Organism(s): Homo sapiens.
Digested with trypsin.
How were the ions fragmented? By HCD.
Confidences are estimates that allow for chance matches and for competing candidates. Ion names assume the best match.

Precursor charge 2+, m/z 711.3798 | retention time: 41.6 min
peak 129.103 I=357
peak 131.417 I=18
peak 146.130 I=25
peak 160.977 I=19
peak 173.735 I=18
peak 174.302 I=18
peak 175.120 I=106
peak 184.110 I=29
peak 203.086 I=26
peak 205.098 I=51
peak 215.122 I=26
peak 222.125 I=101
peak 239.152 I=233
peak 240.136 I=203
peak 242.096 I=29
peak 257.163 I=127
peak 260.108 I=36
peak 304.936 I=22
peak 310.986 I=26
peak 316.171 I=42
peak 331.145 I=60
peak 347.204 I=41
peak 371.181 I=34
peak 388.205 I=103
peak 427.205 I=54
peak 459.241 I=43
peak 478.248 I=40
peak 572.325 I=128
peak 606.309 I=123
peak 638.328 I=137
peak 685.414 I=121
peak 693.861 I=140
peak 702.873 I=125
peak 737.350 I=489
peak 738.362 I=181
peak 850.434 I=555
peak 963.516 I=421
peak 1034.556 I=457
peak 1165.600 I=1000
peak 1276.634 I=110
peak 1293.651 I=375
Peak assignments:
- 175.12: y1
- 347.20: y3
- 478.25: y4
- 606.31: y5
- 737.35: y6
- 850.43: y7
- 963.52: y8
- 1034.56: y9
- 1165.60: y10
- 1293.65: y11
- 257.16: b2
- 388.21: b3
- 459.24: b4
- 572.33: b5
- 685.41: b6
- 1276.63: y11-NH3
- 638.33: y11-H2O²⁺
- 239.15: b2-H2O
- 240.14: b2-NH3
- 371.18: b3-NH3
- 702.87: precursor-NH3²⁺
- 203.09: int(MA)
- 260.11: int(QM)
- 316.17: int(MAL)
- 331.15: int(QMA)
Shortlist:
- KQMALLMQMTAR | very strong
Modifications: none
Error: +6.9 ppm
From protein: Ankyrin repeat domain-containing protein 12 (ANKRD12, Q6UB98)
Organism: Homo sapiens
Measured neutral mass: 1420.745 Da